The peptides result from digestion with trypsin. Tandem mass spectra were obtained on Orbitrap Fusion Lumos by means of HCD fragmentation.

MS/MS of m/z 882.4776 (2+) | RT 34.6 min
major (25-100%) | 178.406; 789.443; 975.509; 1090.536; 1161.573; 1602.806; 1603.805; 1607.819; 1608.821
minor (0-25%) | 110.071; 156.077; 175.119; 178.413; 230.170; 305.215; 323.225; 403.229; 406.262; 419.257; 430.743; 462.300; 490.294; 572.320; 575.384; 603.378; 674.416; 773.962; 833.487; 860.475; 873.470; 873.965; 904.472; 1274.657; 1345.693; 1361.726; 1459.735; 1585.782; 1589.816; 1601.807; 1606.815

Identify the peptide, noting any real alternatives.
[TMTpro]-NAIAN[Deamidated]ASTLAEVER (confidence 0.99)

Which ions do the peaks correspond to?
975.51 -> y(9) | 1090.54 -> y(10) | 789.44 -> b(5) | 1161.57 -> y(11) | 603.38 -> b(3) | 490.29 -> b(2) | 419.26 -> b(1) | 674.42 -> b(4) | 1274.66 -> y(12) | 175.12 -> y(1) | 873.97 -> parent-NH3++ | 1345.69 -> y(13) | 403.23 -> y(3) | 873.47 -> parent-H2O++ | 860.48 -> b(6) | 575.38 -> a(3) | 462.30 -> a(2) | 904.47 -> y(8) | 305.22 -> whole tag | 1361.73 -> b(11)